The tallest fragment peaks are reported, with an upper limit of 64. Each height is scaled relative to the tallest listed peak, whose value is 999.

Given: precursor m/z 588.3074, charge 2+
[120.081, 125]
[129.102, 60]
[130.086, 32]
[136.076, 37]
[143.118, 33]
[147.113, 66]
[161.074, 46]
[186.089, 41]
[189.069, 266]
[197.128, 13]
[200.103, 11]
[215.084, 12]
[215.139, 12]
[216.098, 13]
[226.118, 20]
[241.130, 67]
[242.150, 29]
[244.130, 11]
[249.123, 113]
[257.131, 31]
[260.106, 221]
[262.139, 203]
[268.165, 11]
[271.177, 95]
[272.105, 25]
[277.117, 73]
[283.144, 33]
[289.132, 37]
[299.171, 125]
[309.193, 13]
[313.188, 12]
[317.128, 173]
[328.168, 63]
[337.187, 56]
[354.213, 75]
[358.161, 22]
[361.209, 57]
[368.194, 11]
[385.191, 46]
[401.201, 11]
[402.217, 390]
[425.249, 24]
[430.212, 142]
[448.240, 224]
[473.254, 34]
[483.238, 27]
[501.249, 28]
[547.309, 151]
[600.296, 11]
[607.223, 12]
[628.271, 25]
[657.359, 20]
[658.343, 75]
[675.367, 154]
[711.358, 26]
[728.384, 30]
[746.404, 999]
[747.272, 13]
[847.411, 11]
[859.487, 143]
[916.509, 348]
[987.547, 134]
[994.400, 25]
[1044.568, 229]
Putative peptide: MGAGIAQVSVDK [very strong, 99%]
Theoretical neutral mass: 1174.6016 Da
Explained intensity: 79%
Taxon: Homo sapiens
Residues the ladder does not order: none
Assignments: 129.102 = y1-H2O, 130.086 = y1-NH3, 147.113 = y1, 161.074 = a2, 189.069 = b2, 200.103 = int(AQ), 242.150 = int(AGI), 244.130 = y2-H2O, 260.106 = b3, 262.139 = y2, 289.132 = a4, 299.171 = int(AQV), 313.188 = int(IAQ), 317.128 = b4, 361.209 = y3, 401.201 = int(VSVD), 402.217 = a5, 430.212 = b5, 448.240 = y4, 473.254 = a6, 483.238 = b6-H2O, 501.249 = b6, 547.309 = y5, 657.359 = y6-H2O, 658.343 = y6-NH3, 675.367 = y6, 746.404 = y7, 859.487 = y8, 916.509 = y9, 987.547 = y10, 1044.568 = y11

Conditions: Organism(s): Homo sapiens. The data were collected using HCD fragmentation.